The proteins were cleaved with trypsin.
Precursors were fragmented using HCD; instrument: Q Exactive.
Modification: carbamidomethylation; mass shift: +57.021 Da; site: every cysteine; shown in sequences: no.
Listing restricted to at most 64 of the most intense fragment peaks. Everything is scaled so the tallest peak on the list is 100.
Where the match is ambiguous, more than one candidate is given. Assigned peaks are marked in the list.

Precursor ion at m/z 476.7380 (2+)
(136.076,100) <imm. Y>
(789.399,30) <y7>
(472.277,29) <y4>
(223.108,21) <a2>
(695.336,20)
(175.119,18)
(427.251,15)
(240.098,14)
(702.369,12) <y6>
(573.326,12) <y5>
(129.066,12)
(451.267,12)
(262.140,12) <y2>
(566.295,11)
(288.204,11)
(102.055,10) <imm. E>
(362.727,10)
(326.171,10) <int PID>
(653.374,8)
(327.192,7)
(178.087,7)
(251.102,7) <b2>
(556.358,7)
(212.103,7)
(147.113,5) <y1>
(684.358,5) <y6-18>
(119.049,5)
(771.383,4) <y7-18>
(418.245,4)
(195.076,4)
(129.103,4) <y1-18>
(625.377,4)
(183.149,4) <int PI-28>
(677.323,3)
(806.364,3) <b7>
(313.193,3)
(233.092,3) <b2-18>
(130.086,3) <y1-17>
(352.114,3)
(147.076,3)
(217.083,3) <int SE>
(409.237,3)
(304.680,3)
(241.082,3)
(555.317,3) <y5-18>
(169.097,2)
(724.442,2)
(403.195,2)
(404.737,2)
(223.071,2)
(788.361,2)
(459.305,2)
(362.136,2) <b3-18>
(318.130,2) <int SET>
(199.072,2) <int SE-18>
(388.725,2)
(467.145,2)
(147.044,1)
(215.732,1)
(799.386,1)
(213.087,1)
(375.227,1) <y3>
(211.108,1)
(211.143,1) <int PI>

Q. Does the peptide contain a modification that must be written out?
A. Nope.

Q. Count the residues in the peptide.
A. It has 8 residues.

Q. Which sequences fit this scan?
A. YSETPIDK
Probability: 90%